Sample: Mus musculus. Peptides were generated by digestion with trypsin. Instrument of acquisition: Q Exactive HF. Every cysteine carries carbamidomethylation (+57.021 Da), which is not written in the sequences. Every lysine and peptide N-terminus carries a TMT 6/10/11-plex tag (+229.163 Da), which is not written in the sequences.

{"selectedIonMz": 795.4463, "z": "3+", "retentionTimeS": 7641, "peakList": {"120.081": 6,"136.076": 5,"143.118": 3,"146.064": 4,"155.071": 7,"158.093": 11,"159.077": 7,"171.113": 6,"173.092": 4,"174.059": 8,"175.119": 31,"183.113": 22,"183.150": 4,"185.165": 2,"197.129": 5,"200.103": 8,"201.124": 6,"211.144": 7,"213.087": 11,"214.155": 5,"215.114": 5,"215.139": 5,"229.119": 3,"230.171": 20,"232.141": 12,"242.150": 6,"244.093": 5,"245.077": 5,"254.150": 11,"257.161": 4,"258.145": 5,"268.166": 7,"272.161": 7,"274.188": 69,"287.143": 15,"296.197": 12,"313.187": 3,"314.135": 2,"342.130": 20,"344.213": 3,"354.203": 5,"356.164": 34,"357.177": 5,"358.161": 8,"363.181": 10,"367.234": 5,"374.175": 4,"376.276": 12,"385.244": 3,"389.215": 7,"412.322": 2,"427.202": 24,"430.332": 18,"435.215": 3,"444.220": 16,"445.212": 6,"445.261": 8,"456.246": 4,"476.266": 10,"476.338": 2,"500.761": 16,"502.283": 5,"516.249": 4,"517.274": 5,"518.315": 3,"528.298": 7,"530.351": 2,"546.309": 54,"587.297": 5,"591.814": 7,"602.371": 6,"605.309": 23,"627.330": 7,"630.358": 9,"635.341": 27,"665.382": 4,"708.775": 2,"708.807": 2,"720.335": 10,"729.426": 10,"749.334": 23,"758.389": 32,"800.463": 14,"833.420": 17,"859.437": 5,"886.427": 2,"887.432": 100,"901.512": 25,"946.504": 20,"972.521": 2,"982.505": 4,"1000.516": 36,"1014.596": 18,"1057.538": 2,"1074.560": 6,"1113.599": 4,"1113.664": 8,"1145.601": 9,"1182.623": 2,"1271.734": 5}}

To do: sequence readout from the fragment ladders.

The precursor ion (m/z 795.4463, charge 3+) has a neutral mass of 2383.317 Da.

y series, read from the C-terminus, beginning at water plus a proton (19.018):
y1 175.119: +156.101 = R
y2 274.188: +99.069 = V
y3 389.215: +115.027 = D
y4 517.274: +128.059 = Q
y5 630.358: +113.084 = L/I
y6 729.426: +99.068 = V
y7 800.463: +71.037 = A
y8 901.512: +101.049 = T
y9 1014.596: +113.084 = L/I
y10 1113.664: +99.068 = V
y12 1271.734: +158.070 = a mass that would fit A + S, or G + T
From the final y ion to the whole peptide (MH+): 1112.59 = residues left unassigned

b series, N-terminal end first, starting from the mass of a proton (1.007):
b1 344.213: +343.206 = N with the terminal +229.16
b2 445.261: +101.048 = T
b3 546.309: +101.048 = T
b5 758.389: +212.080 = a mass that would fit D + P
b6 887.432: +129.043 = E
b7 1000.516: +113.084 = L/I
b8 1113.599: +113.083 = L/I

Reading, N- to C-terminus: NTT<212.080>ELL<158.070>VLTAVLQDVR (unresolved stretches are given as masses). I and L are not distinguished.

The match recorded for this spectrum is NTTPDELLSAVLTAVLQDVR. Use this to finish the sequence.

The gap of 212.080 is PD, calculated 212.080.
The gap of 158.070 is SA, calculated 158.069.
Calculated mass 2383.316 Da; observed 2383.317 Da.

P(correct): 0.99
Peak identities: 175.119 (y1), 274.188 (y2), 389.215 (y3), 517.274 (y4), 630.358 (y5), 729.426 (y6), 800.463 (y7), 901.512 (y8), 1014.596 (y9), 1113.664 (y10), 1271.734 (y12), 344.213 (b1), 445.261 (b2), 546.309 (b3), 758.389 (b5), 887.432 (b6), 1000.516 (b7), 1113.599 (b8), 158.093 (y1-NH3), 257.161 (y2-NH3), 528.298 (b3-H2O), 982.505 (b7-H2O), 1182.623 (b9-H2O), 518.315 (a3), 859.437 (a6), 972.521 (a7), 143.118 (int(AV-CO)), 159.077 (int(SA)), 171.113 (int(AV)), 173.092 (int(TA)), 183.113 (int(LS-H2O)), 197.129 (int(LT-H2O)), 201.124 (int(LS)), 213.087 (int(PD)), 214.155 (int(LQ-CO)), 215.139 (int(LT)), 242.150 (int(LQ)), 244.093 (int(QD)), 245.077 (int(DE)), 254.150 (int(LSA-H2O)), 258.145 (int(SAV)), 272.161 (int(LSA)), 314.135 (int(TPD)), 342.130 (int(PDE)), 357.177 (int(LQD)), 358.161 (int(DEL)), 385.244 (int(LLSA)), 456.246 (int(VLQD)), 230.171 (tag ion)